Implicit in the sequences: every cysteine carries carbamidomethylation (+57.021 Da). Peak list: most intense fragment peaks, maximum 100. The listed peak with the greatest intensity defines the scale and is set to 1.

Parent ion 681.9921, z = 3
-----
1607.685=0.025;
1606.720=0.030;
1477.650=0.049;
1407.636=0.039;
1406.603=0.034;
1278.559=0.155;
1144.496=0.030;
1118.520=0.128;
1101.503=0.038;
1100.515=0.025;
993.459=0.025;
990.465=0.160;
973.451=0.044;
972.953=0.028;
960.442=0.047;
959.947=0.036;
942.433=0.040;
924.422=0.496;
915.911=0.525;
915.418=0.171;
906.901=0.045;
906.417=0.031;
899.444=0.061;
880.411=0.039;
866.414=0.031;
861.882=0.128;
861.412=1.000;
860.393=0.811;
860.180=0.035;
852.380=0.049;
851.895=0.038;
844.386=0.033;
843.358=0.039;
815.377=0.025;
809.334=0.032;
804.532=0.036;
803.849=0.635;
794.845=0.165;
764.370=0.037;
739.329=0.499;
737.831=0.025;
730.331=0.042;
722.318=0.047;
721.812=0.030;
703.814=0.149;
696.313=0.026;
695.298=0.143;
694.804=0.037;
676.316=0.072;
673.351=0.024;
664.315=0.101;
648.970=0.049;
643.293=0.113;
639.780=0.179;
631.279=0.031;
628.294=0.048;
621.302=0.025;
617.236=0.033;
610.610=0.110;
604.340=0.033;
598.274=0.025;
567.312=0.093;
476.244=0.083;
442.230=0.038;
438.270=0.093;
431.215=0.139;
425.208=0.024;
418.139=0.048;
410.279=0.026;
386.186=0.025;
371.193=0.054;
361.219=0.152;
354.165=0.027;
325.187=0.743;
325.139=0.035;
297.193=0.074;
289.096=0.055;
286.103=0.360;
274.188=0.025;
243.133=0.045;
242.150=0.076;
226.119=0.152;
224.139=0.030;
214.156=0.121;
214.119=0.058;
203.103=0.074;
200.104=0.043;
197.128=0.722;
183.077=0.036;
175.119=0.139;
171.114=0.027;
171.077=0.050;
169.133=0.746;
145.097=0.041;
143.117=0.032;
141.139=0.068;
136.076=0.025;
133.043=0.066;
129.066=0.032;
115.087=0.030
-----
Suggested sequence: (+26.02)-VAQLEAQCQEPCKDSVR
How sure: high
Could also be: none
Modifications: an acetaldehyde adduct on the N-terminus
Matched intensity: 70%
Bonds covered: 16 of 16
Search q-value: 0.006
Source protein: Fibrinogen gamma chain (Fgg, P02680)
Position in protein: 154-170
Taxon: Rattus norvegicus
Neutral mass: 2042.954 Da
Ions assigned: {"860.393": "y14^2", "169.133": "a2", "325.187": "b3", "197.128": "b2", "803.849": "y13^2", "915.911": "y15-NH3^2", "739.329": "y12^2", "924.422": "y15^2", "639.780": "y10^2", "915.418": "y15-H2O^2", "794.845": "y13-H2O^2", "990.465": "y8", "1278.559": "y10", "361.219": "y3", "703.814": "y11^2", "695.298": "y11-NH3^2", "431.215": "y7^2", "175.119": "y1", "1118.520": "y9", "214.156": "int(QL-CO)", "438.270": "b4", "567.312": "b5", "476.244": "y4", "242.150": "int(QL)", "297.193": "a3", "676.316": "precursor-NH3^3", "133.043": "Imm-C(cam)", "289.096": "int(QC)", "371.193": "int(QLE)", "1477.650": "y12", "418.139": "int(CQE)", "960.442": "y16^2 isotope", "243.133": "int(LE)", "200.104": "int(AQ)", "730.331": "y12-H2O^2", "442.230": "int(AQLE)", "1101.503": "y9-NH3", "764.370": "y6", "694.804": "y11-H2O^2", "959.947": "y16^2", "1406.603": "y11", "604.340": "y5", "844.386": "y7-NH3", "410.279": "a4", "1100.515": "y9-H2O", "386.186": "int(PCK)", "274.188": "y2"}

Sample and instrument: Organism(s): Rattus norvegicus. Recorded for this sample: material: decellularized polycaprolactone fiber reinforced biotube. Digested with trypsin. Recorded with HCD fragmentation (instrument: Orbitrap Fusion).